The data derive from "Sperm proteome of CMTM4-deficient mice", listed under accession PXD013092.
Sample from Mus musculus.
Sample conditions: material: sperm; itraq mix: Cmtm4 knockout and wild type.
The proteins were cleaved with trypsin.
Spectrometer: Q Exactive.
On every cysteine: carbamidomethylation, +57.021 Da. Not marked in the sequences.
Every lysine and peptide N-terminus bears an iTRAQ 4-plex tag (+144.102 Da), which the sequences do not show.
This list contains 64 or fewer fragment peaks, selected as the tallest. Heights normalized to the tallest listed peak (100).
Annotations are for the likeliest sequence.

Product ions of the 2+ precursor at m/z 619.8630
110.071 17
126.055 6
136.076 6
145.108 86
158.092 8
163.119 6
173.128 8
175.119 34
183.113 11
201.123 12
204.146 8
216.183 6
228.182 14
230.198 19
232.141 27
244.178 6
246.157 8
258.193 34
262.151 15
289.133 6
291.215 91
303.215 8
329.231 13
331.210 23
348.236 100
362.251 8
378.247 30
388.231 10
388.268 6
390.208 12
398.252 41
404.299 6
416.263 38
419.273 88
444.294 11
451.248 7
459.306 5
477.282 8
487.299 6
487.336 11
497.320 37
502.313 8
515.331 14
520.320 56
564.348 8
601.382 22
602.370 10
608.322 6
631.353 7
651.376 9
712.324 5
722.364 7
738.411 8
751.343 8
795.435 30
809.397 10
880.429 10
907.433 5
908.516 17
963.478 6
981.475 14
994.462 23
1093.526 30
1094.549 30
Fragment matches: 145.108 (tag ion), 204.146 (a1), 232.141 (b1), 291.215 (y1), 303.215 (a2), 331.210 (b2), 378.247 (y2), 444.294 (b3), 459.306 (y3-H2O), 564.348 (y4), 651.376 (y5), 738.411 (y6), 795.435 (y7), 908.516 (y8)
Sequence: SVLGSSSVSK (99%)
PTMs: only the fixed ones | Molecular formula: C47[13C]6H95N13[15N]2O18 | Monoisotopic mass: 1237.7122 Da | Mass error: -0.6 ppm | Share of listed intensity explained: 29% | Cleavages seen: 8 of 9 | From protein: Dynein axonemal intermediate chain 4 (Dnai4, E9PYY5) | Protein positions: 138-147 | Organism: Mus musculus | Order taken from the database: S7-V8